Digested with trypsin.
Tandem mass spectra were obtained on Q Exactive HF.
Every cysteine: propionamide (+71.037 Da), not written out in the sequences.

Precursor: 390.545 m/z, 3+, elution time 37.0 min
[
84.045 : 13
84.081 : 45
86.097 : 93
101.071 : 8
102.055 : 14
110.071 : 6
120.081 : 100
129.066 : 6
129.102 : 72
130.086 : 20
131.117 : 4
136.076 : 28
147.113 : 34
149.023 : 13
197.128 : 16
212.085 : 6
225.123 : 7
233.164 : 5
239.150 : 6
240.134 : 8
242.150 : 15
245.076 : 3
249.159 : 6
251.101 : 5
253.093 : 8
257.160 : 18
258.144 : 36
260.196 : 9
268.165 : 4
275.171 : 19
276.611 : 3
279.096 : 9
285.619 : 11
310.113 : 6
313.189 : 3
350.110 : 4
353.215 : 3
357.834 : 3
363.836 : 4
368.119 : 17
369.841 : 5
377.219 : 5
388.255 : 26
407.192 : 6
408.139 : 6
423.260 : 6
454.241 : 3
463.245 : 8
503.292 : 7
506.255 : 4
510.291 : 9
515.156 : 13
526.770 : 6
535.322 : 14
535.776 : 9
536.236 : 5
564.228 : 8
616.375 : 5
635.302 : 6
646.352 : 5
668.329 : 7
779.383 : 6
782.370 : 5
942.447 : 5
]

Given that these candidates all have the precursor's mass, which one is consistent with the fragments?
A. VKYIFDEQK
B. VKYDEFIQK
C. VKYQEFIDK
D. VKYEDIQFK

B, sequence VKYDEFIQK.

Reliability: 0.99
Ion assignments:
  84.045 imm E-H2O
  84.081 imm K-NH3
  86.097 imm L/I
  101.071 imm Q
  102.055 imm E
  120.081 imm F
  129.102 y1-H2O
  130.086 y1-NH3
  136.076 imm Y
  147.113 y1
  242.150 IQ internal
  245.076 DE internal
  251.101 YD-CO internal
  257.160 y2-H2O
  258.144 y2-NH3
  268.165 y4²⁺
  275.171 y2
  279.096 YD internal
  388.255 y3
  407.192 KYD internal
  408.139 YDE internal
  506.255 b4
  526.770 y8-H2O²⁺
  535.322 y4
  535.776 y8²⁺
  536.236 KYDE internal
  635.302 b5
  646.352 y5-H2O
  782.370 b6
  942.447 y7
Further peaks fit a co-eluting peptide: DHDM[Oxidation]FSYIK, charge 3, m/z 391.17; its peaks: b2 253.093, y2 260.196, b3 368.119, y3 423.260, y4 510.291, b4 515.156